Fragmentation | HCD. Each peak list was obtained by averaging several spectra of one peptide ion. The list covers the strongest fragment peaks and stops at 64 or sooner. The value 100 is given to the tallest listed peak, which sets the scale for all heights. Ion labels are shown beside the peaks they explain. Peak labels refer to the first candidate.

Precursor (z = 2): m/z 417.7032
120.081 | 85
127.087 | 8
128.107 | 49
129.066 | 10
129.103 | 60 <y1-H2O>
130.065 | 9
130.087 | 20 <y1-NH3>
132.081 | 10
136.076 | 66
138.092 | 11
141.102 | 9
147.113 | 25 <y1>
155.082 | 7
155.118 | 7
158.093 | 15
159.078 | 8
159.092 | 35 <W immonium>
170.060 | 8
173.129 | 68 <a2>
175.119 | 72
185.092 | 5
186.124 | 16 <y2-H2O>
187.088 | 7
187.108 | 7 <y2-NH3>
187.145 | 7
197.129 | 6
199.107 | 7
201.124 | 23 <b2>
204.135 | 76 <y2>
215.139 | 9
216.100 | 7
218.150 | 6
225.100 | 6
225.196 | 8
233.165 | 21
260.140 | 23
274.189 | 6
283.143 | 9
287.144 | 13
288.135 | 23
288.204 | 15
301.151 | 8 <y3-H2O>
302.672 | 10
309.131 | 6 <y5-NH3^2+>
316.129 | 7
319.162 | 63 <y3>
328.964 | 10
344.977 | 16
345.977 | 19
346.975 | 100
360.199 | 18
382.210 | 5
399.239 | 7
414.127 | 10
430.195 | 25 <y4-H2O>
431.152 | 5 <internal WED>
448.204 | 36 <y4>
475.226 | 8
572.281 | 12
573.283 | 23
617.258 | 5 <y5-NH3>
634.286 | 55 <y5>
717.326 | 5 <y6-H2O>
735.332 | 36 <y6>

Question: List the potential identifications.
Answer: VTWEDGK (prob. 0.99)

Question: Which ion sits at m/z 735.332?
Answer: The peak at m/z 735.332 is assigned to y6, which represents the last 6 residues (TWEDGK), charge 1+.

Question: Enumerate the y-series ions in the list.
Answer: y1, y2, y3, y4, y5 and y6.